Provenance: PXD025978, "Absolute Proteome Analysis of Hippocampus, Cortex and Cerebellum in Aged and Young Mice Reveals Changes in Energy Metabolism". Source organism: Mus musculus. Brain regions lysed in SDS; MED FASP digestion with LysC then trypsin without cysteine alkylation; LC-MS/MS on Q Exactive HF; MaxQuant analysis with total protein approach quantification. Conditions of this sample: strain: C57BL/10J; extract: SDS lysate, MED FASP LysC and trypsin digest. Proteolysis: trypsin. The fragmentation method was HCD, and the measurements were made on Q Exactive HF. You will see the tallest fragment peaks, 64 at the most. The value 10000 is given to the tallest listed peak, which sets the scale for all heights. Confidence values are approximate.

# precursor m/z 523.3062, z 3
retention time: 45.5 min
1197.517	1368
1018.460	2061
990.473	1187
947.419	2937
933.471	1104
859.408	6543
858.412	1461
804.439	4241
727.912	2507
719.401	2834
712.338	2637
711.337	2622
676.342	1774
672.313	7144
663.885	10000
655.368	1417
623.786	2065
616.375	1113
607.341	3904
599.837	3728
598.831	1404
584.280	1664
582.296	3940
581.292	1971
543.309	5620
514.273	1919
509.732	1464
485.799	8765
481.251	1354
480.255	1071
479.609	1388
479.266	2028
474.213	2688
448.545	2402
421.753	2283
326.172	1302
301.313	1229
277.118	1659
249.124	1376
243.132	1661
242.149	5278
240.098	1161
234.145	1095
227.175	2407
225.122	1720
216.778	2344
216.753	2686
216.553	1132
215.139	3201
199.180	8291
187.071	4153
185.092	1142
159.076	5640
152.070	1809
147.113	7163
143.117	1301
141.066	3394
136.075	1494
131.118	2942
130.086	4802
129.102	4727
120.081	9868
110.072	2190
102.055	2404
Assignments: y(1)+ 147.113, y(9)++ 485.799, y(10)++ 543.309, y(11)++ 607.341, y(12)++ 663.885, y(13)++ 727.912, b(2)+ 242.149, y(1)-H2O+ 129.102, y(1)-NH3+ 130.086, y(11)-NH3++ 598.831, y(12)-NH3++ 655.368, y(13)-NH3++ 719.401, b(2)-NH3+ 225.122, b(5)-NH3+ 581.292
Rank 1: IQLQDAGRIAAQRK
Posterior probability: 90%
Mods: none; Elemental formula: C66H118N24O20; Theoretical neutral mass: 1566.8954 Da; Precursor mass error: +0.9 ppm; Matched intensity: 32%; Bonds covered: 6 of 13; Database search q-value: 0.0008; Protein match: Mitochondrial glutamate carrier 1 (Slc25a22, Q9D6M3); Measured neutral mass: 1566.897 Da; Stretches of unproven order: A6-R13